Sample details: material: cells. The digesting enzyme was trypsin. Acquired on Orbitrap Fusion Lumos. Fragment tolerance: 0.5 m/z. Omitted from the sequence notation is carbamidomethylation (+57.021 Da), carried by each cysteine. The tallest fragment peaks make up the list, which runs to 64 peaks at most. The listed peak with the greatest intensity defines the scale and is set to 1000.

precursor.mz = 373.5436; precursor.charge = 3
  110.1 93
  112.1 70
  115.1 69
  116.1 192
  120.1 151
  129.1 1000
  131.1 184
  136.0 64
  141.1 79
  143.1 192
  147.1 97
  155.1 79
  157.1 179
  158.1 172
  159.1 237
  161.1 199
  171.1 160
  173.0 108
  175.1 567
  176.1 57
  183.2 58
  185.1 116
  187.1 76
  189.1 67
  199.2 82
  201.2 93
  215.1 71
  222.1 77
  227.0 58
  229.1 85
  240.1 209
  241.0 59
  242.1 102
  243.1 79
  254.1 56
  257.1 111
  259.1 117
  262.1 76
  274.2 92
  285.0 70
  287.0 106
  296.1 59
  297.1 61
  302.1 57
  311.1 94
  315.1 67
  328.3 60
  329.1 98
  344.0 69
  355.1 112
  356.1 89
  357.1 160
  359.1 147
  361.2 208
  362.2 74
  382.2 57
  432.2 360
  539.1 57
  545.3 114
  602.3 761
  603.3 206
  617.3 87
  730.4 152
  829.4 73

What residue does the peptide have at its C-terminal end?
Arginine, symbol R.

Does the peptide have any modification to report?
No.

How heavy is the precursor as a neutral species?
1117.609 Da, i.e. (m/z − 1.00728) × 3.

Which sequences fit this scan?
TSAEKGIASVR, 99%

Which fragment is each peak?
  175.1 y1
  274.2 y2
  361.2 y3
  432.2 y4
  545.3 y5
  602.3 y6
  730.4 y7
  311.1 y9 3+
  189.1 b2
  259.1 b5 2+
  157.1 y1-H2O
  257.1 y2-NH3
  171.1 b2-H2O
  242.1 b3-H2O
  161.1 a2
  362.2 y3 13C
  603.3 y6 13C

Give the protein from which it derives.
UPF0339 protein YegP (yegP, P76402), residues 37 to 47.

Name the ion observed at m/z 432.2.
m/z 432.2 = y4; the last 4 residues (ASVR), charge 1+.

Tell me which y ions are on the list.
y1, y2, y3, y4, y5, y6, y7 and y9.

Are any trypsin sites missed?
Yes: after K5 (1 in all).